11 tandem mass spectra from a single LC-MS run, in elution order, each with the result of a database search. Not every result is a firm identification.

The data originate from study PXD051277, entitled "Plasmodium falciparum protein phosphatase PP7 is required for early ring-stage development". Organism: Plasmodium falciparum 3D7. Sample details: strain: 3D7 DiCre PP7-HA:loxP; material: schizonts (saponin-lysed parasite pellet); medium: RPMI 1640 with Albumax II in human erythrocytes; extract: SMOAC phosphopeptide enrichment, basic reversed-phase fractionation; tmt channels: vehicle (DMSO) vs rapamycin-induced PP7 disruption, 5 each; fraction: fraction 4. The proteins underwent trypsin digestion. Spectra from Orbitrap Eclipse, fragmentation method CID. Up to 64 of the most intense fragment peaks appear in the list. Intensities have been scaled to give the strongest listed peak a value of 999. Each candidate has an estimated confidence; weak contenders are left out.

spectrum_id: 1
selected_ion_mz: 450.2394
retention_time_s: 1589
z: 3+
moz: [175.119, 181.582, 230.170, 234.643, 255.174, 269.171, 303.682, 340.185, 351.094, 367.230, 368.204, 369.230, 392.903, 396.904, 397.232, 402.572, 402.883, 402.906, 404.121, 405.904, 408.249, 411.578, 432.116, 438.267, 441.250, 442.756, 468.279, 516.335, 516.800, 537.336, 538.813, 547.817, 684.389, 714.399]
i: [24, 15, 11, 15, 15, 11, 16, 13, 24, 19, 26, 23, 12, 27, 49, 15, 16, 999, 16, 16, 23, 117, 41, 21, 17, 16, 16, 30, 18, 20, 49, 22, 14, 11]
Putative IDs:
1. (tmt)-NTS(ph)GLVHRR (low, 60%)
2. (tmt)-NT(ph)SGLVHRR (very low, 30%)
Peaks accounted for for the leading candidate:
* 175.12 = y1
* 230.17 = tag ion
* 234.64 = y3 2+
* 369.23 = y6 2+
* 468.28 = y3
* 538.81 = b8-H3PO4 2+
* 684.39 = b5-H3PO4

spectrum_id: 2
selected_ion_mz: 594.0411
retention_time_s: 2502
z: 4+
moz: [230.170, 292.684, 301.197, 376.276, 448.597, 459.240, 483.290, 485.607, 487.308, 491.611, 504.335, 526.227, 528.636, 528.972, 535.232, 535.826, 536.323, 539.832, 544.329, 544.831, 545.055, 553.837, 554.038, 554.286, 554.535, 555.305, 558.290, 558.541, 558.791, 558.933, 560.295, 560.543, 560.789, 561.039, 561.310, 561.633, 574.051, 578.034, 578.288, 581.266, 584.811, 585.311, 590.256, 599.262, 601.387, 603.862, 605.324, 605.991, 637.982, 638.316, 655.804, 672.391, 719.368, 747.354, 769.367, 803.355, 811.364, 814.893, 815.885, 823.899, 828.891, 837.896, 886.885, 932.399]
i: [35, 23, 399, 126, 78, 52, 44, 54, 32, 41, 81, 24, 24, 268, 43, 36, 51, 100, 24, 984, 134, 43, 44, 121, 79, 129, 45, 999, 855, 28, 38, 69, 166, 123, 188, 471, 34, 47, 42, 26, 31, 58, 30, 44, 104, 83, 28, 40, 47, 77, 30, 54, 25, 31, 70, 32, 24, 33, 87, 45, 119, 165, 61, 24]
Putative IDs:
1. (tmt)-NTS(ph)C(cam)EEHQIINHPQK(tmt) (medium, 65%)
2. (tmt)-NT(ph)SC(cam)EEHQIINHPQK(tmt) (very low, 35%)
Peaks accounted for for the leading candidate:
* 230.17 = tag ion
* 292.68 = y3-NH3 2+
* 301.20 = y3 2+
* 376.28 = y1
* 448.60 = y9 3+
* 483.29 = y6 2+
* 487.31 = y2-NH3
* 491.61 = y10 3+
* 504.34 = y2
* 535.23 = b7-H3PO4 2+
* 539.83 = y7 2+
* 599.26 = b8-H3PO4 2+
* 601.39 = y3
* 603.86 = y8 2+
* 655.80 = b9-H3PO4 2+
* 672.39 = y9 2+
* 769.37 = b11-H3PO4 2+
* 803.36 = b5-H3PO4
* 837.90 = b12-H3PO4 2+
* 886.89 = b12 2+
* 932.40 = b6-H3PO4

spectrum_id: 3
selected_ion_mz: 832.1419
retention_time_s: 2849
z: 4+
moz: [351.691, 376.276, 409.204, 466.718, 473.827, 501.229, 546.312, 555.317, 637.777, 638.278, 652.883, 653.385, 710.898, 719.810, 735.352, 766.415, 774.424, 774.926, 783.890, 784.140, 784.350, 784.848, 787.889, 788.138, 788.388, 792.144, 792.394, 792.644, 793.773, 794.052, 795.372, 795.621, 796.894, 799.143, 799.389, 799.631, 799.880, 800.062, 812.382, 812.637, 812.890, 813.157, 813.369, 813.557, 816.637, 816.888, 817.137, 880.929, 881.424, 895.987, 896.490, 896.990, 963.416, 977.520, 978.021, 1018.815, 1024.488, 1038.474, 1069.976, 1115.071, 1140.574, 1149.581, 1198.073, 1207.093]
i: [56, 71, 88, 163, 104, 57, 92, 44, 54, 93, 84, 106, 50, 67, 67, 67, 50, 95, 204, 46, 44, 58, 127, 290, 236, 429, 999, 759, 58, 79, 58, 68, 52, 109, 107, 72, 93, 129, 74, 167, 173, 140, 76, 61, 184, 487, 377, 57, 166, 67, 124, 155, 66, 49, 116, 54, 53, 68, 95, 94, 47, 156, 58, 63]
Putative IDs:
1. (tmt)-SRNDDDS(ph)SGEYGSVQDENDVNK(tmt)K(tmt) (medium, 80%)
2. (tmt)-SRNDDDSS(ph)GEYGSVQDENDVNK(tmt)K(tmt) (very low, 10%)
Peaks accounted for for the leading candidate:
* 351.69 = b4 2+
* 376.28 = y1
* 409.20 = b5 2+
* 466.72 = b6 2+
* 473.83 = y4 2+
* 501.23 = b7-H3PO4 2+
* 637.78 = b10-H3PO4 2+
* 652.88 = y7 2+
* 653.39 = y7 2+ isotope
* 774.42 = y9 2+
* 799.39 = b5-H2O
* 895.99 = y12 2+
* 896.49 = y12 2+ isotope
* 896.99 = y12 2+ 2nd isotope
* 977.52 = y13 2+

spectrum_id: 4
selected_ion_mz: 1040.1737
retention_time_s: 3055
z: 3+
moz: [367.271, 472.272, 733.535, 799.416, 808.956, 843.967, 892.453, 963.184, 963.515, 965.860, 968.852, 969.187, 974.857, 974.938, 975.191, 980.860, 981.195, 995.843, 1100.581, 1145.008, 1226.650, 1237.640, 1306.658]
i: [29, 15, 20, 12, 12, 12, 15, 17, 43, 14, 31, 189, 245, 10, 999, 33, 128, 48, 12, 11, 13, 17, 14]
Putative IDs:
1. (tmt)-NQPTESTLHS(ph)NLS(ph)QTNEDK(tmt)K(tmt) (low, 60%)
2. (tmt)-NQPTESTLHS(ph)NLSQT(ph)NEDK(tmt)K(tmt) (very low, 25%)
Peaks accounted for for the leading candidate:
* 367.27 = y2 2+
* 472.27 = b2
* 733.54 = y2
* 799.42 = b5
* 808.96 = y10-H3PO4 2+
* 892.45 = y11-H3PO4 2+
* 1100.58 = b8
* 1237.64 = b9
* 1306.66 = b10-H3PO4

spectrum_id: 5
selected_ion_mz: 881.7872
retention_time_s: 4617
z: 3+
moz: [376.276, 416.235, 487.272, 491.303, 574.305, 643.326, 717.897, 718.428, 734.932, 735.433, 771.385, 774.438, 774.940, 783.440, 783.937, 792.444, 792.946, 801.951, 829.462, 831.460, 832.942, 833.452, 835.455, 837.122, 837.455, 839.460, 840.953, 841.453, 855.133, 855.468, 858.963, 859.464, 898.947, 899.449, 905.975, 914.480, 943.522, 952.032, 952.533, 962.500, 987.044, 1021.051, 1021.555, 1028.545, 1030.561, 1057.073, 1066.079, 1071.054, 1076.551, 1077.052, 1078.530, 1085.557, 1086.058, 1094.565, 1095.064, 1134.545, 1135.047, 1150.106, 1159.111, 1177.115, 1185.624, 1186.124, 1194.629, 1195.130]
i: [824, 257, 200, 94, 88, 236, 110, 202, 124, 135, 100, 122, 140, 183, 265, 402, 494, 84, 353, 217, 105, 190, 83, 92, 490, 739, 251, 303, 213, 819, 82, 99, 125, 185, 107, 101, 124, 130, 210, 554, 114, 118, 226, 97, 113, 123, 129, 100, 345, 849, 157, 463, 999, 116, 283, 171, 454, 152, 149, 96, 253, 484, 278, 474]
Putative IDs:
1. (tmt)-GEASS(ph)QLNLK(tmt)DDENLDK(tmt) (high, 98%)
Peaks accounted for:
* 376.28 = y1
* 416.24 = b2
* 487.27 = b3
* 491.30 = y2
* 574.31 = b4
* 643.33 = b5-H3PO4
* 717.90 = y8 2+
* 718.43 = y4
* 734.93 = b10-H3PO4 2+
* 735.43 = b10-H3PO4 2+ isotope
* 771.39 = b6-H3PO4
* 774.44 = y9 2+
* 774.94 = y9 2+ isotope
* 792.44 = b11-H3PO4 2+
* 792.95 = b11-H3PO4 2+ isotope
* 829.46 = y5-H2O
* 831.46 = y10 2+
* 898.95 = b12 2+
* 899.45 = b12 2+ isotope
* 914.48 = b13-H3PO4 2+
* 943.52 = y12-NH3 2+
* 952.03 = y12 2+
* 952.53 = y12 2+ isotope
* 962.50 = y6
* 1085.56 = b16-H3PO4 2+
* 1086.06 = b16-H3PO4 2+ isotope
* 1134.55 = b16 2+
* 1135.05 = b16 2+ isotope

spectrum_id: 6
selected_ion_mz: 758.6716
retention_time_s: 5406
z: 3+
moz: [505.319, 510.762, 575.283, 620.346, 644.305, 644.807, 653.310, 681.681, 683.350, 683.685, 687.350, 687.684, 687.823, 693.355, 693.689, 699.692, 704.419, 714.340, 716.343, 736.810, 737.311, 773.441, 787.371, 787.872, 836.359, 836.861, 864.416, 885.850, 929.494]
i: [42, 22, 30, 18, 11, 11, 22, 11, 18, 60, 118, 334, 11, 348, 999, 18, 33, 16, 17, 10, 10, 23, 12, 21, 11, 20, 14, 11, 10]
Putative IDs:
1. (tmt)-VLFDS(ph)SS(ph)EREDDEK(tmt) (low, 50%)
2. (tmt)-VLFDS(ph)S(ph)SEREDDEK(tmt) (low, 40%)
Peaks accounted for for the leading candidate:
* 505.32 = y2
* 510.76 = y6 2+
* 575.28 = y7 2+
* 620.35 = y3
* 653.31 = y9-H3PO4 2+
* 704.42 = b4
* 736.81 = y10-H3PO4 2+
* 737.31 = y10-H3PO4 2+ isotope
* 773.44 = b5-H3PO4
* 836.36 = b12-H3PO4 2+
* 836.86 = b12-H3PO4 2+ isotope
* 864.42 = y5

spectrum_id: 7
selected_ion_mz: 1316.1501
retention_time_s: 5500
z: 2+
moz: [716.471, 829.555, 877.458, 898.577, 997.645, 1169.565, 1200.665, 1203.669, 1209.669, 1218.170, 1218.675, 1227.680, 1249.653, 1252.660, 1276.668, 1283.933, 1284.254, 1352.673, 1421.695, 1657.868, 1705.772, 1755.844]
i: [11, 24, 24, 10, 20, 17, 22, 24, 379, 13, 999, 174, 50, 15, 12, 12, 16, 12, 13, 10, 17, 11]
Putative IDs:
1. (tmt)-EK(tmt)LS(ph)VS(ph)SIYEGSNNEK(tmt) (very low, 35%)
2. (tmt)-EK(tmt)LS(ph)VSS(ph)IYEGSNNEK(tmt) (very low, 35%)
3. (tmt)-EK(tmt)LSVS(ph)S(ph)IYEGSNNEK(tmt) (very low, 15%)
Peaks accounted for for the leading candidate:
* 716.47 = b2
* 829.56 = b3
* 877.46 = y6
* 898.58 = b4-H3PO4
* 997.65 = b5-H3PO4
* 1169.57 = y8
* 1352.67 = y10-NH3

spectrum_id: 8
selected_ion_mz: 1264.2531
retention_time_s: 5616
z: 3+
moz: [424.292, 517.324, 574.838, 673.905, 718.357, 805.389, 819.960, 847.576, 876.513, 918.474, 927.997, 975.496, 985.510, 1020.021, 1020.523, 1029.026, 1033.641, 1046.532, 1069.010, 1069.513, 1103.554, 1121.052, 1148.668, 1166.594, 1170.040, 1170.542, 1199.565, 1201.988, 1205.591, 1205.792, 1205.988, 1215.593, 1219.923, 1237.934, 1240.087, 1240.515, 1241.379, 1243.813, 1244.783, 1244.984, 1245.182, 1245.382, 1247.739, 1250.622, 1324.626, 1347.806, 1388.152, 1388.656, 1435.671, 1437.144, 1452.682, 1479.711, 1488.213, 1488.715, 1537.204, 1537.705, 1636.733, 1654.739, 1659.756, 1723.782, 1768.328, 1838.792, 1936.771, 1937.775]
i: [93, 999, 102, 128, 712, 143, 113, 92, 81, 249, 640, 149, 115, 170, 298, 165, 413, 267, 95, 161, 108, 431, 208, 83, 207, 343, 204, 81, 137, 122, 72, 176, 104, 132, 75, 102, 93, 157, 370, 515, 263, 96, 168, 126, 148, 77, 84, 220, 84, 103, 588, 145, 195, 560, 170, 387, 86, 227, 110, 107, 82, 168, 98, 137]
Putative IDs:
1. (tmt)-SASQDSLGAGFSDSDS(ph)DSEYEVVDGENK(tmt)K(tmt) (fairly high, 95%)
Peaks accounted for:
* 424.29 = y3 2+
* 517.32 = y5 2+
* 574.84 = y6 2+
* 673.91 = y8 2+
* 718.36 = b5
* 805.39 = b6
* 819.96 = y10 2+
* 847.58 = y3
* 918.47 = b7
* 928.00 = y12 2+
* 975.50 = b8
* 985.51 = y13 2+
* 1020.02 = y14-H3PO4 2+
* 1020.52 = y14-H3PO4 2+ isotope
* 1033.64 = y5
* 1046.53 = b9
* 1069.01 = y14 2+
* 1069.51 = y14 2+ isotope
* 1103.55 = b10
* 1121.05 = y16-H3PO4 2+
* 1148.67 = y6
* 1170.04 = y16 2+
* 1170.54 = y16 2+ isotope
* 1247.74 = y7
* 1250.62 = b11
* 1388.15 = y22-H3PO4 2+
* 1388.66 = y22-H3PO4 2+ isotope
* 1437.14 = y22 2+
* 1452.68 = b13
* 1488.21 = y24-H3PO4 2+
* 1488.72 = y24-H3PO4 2+ isotope
* 1537.20 = y24 2+
* 1537.71 = y24 2+ isotope
* 1636.73 = b15-H2O
* 1654.74 = b15
* 1838.79 = b17-H3PO4
* 1936.77 = b17
* 1937.78 = b17 isotope

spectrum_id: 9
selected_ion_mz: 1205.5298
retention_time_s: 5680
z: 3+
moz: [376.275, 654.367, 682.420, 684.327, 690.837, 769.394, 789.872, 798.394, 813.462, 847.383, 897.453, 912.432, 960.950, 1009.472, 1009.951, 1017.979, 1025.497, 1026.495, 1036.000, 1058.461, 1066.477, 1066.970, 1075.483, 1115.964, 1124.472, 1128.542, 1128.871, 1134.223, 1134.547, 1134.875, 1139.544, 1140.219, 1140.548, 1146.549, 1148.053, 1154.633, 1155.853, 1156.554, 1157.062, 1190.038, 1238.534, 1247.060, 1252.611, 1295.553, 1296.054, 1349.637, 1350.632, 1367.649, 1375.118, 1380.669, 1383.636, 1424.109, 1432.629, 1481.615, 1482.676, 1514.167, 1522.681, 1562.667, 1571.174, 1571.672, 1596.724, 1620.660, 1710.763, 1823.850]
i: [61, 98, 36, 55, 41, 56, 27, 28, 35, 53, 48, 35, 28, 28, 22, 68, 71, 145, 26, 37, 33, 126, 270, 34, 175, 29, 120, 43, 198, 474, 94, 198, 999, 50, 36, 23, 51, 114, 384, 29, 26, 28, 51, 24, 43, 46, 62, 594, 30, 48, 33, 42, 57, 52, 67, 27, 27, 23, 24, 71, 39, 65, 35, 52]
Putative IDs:
1. (tmt)-RINS(ph)MNNLQS(ph)EDLNNDPMNQQDYDK(tmt) (high, 99%)
Peaks accounted for:
* 376.28 = y1
* 654.37 = y3
* 682.42 = b4-H3PO4
* 684.33 = y9 2+
* 690.84 = b9 2+
* 769.39 = y4
* 789.87 = b11-H3PO4 2+
* 813.46 = b5-H3PO4
* 847.38 = b12-H3PO4 2+
* 897.45 = y5
* 912.43 = y13 2+
* 960.95 = b14-H3PO4 2+
* 1017.98 = b15-H3PO4 2+
* 1066.97 = b15 2+
* 1075.48 = b16-H3PO4 2+
* 1115.96 = b16-NH3 2+
* 1124.47 = b16 2+
* 1154.63 = b8-H3PO4
* 1238.53 = b18 2+
* 1252.61 = b8
* 1295.55 = b19 2+
* 1296.05 = b19 2+ isotope
* 1349.64 = y9-H2O
* 1350.63 = y9-NH3
* 1367.65 = y9
* 1380.67 = b9
* 1482.68 = y10
* 1571.17 = b24-H3PO4 2+
* 1571.67 = b24-H3PO4 2+ isotope
* 1596.72 = y11
* 1710.76 = y12
* 1823.85 = y13

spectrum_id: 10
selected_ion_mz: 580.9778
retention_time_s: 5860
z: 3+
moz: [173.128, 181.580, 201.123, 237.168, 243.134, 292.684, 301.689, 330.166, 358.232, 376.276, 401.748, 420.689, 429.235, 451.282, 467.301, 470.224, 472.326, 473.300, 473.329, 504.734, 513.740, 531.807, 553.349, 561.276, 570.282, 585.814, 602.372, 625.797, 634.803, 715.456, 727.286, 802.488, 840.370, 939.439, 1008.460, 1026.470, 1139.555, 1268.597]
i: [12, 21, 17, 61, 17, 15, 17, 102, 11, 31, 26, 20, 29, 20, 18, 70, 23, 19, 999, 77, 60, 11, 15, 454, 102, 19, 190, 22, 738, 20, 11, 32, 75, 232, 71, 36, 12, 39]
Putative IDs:
1. (tmt)-SGDS(ph)ALVSLEPK(tmt) (medium, 75%)
2. (tmt)-S(ph)GDSALVSLEPK(tmt) (very low, 20%)
Peaks accounted for for the leading candidate:
* 173.13 = internal SL-CO
* 201.12 = internal SL
* 237.17 = y2 2+
* 243.13 = internal LE
* 292.68 = y3-H2O 2+
* 301.69 = y3 2+
* 330.17 = internal SLE
* 358.23 = y4 2+
* 376.28 = y1
* 401.75 = y5 2+
* 429.24 = internal VSLE
* 451.28 = y6 2+
* 473.33 = y2
* 602.37 = y3
* 715.46 = y4
* 727.29 = b5
* 802.49 = y5
* 840.37 = b6
* 939.44 = b7
* 1008.46 = b8-H2O
* 1026.47 = b8
* 1139.56 = b9
* 1268.60 = b10

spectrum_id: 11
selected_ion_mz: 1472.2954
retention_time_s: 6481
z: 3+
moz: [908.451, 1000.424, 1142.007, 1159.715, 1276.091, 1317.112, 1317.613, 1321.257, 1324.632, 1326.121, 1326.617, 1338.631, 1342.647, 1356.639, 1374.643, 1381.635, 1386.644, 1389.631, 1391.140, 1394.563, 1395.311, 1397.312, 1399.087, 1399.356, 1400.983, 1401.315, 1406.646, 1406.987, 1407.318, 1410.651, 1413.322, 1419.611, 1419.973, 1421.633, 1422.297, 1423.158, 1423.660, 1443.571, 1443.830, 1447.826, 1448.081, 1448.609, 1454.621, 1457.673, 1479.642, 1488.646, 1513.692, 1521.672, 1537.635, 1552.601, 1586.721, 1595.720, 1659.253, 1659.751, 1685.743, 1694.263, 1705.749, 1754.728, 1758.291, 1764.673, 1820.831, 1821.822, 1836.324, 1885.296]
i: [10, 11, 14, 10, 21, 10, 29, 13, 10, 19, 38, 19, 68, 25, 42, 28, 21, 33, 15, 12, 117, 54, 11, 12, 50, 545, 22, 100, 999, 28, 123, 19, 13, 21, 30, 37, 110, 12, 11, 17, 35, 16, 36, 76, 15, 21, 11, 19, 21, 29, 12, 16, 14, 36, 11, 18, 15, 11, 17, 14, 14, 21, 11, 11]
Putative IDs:
1. (ac)-SNIHTLAEYRDDYAENTPFNRTPDYYQSQS(ph)S(ph)FVQR (very low, 35%)
2. (ac)-SNIHTLAEYRDDYAENTPFNRTPDYYQS(ph)QSS(ph)FVQR (very low, 25%)
3. (ac)-SNIHTLAEYRDDYAENTPFNRTPDYYQS(ph)QS(ph)SFVQR (very low, 25%)
Peaks accounted for for the leading candidate:
* 908.45 = b8
* 1000.42 = y8-H3PO4
* 1317.11 = b22-H2O 2+
* 1317.61 = b22-NH3 2+
* 1324.63 = b11-H2O
* 1326.12 = b22 2+
* 1326.62 = b22 2+ isotope
* 1342.65 = b11
* 1374.64 = b23 2+
* 1423.16 = b24-H2O 2+
* 1423.66 = b24-NH3 2+
* 1454.62 = y11-H3PO4
* 1457.67 = b12
* 1513.69 = b25 2+
* 1552.60 = y11
* 1586.72 = b26-NH3 2+
* 1659.25 = b27 2+
* 1659.75 = b27 2+ isotope
* 1694.26 = b28-NH3 2+
* 1758.29 = b29-NH3 2+
* 1764.67 = y13
* 1820.83 = b15
* 1821.82 = b15 isotope